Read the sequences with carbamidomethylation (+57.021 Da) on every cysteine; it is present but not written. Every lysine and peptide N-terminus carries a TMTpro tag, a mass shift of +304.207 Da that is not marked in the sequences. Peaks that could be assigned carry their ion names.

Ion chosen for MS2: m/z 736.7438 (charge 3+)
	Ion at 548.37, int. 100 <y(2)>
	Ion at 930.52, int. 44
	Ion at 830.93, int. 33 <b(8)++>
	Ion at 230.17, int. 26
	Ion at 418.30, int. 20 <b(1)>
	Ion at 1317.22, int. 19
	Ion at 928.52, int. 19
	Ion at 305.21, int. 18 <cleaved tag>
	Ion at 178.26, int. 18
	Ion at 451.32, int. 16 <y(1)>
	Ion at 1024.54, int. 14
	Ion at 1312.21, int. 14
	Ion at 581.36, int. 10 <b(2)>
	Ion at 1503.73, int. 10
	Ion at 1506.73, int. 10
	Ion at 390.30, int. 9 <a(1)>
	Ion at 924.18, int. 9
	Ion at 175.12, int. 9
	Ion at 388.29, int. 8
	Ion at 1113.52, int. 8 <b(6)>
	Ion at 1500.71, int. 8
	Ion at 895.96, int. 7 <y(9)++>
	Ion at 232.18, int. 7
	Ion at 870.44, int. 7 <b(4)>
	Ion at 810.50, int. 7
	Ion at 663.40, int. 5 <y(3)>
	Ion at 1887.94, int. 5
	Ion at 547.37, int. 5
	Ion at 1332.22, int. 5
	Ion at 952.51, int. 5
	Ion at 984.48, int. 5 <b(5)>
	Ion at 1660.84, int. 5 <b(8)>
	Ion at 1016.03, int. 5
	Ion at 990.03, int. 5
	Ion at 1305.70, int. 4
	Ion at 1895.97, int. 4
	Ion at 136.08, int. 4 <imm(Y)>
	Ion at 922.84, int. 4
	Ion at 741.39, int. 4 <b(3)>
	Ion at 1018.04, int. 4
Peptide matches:
1. LYCENEKDPK	almost certain
Elemental formula: C79[13C]21H161N17[15N]6O29S
Error: +0.8 ppm
Share of listed intensity explained: 48%
Bond coverage: 9 of 9
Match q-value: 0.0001
Protein match: Isoleucine--tRNA ligase, mitochondrial (Iars2, Q8BIJ6)
Species: Mus musculus
Observed mass: 2207.210 Da
Residues whose order the peaks leave open: none

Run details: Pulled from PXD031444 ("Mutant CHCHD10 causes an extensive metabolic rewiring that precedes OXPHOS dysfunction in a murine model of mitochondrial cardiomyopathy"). Species sampled: Mus musculus. The sample: material: heart. Proteolysis was carried out with trypsin. Note that the data were acquired on Orbitrap Fusion Lumos with HCD fragmentation.